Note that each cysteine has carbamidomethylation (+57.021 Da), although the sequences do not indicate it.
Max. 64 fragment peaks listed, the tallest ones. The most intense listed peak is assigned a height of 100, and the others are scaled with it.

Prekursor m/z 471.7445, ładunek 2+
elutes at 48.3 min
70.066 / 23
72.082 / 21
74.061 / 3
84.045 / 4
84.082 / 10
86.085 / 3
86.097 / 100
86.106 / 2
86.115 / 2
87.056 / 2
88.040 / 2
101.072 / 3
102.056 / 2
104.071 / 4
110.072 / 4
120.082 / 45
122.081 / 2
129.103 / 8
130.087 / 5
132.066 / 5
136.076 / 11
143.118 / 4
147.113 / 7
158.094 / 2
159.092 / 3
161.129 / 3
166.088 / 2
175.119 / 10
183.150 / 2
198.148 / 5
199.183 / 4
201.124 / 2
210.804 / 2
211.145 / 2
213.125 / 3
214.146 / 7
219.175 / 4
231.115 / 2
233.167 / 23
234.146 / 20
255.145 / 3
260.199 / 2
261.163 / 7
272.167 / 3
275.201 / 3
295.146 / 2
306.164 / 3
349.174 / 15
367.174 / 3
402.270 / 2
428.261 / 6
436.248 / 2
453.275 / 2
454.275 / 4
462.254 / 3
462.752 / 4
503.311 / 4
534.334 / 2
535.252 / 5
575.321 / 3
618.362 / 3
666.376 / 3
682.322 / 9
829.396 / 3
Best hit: LFFWN(deam)SK
Probability: 99%
Runners-up: none close
Elemental formula: C48H63N9O11
Monoisotopic mass: 941.4647 Da
Bonds covered: 6 of 6
From protein: Cytoplasmic aconitate hydratase (ACO1, P21399)
Organism: Homo sapiens
Neutral mass: 941.474 Da
Stretches of unproven order: none
Ion assignments: {"y1 +K": 147.113, "y2 +S": 234.146, "y3 +N(deam)": 349.174, "y4 +W": 535.252, "y5 +F": 682.322, "y6 +F": 829.396, "b2 +LF": 261.163, "y1-H2O": 129.103, "y1-NH3": 130.087, "a2": 233.167, "internal FF": 295.146, "imm. K-NH3": 84.082, "imm. L/I": 86.097, "imm. F": 120.082, "imm. W": 159.092}

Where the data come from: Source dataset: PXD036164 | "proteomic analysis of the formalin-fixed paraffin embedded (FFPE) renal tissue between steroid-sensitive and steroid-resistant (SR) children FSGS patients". Species of origin: Homo sapiens. Sample details: material: kidney biopsy, formalin-fixed paraffin-embedded; clinical group: focal segmental glomerulosclerosis (children). Cleavage enzyme: trypsin. Spectra were recorded on Q Exactive HF using HCD fragmentation.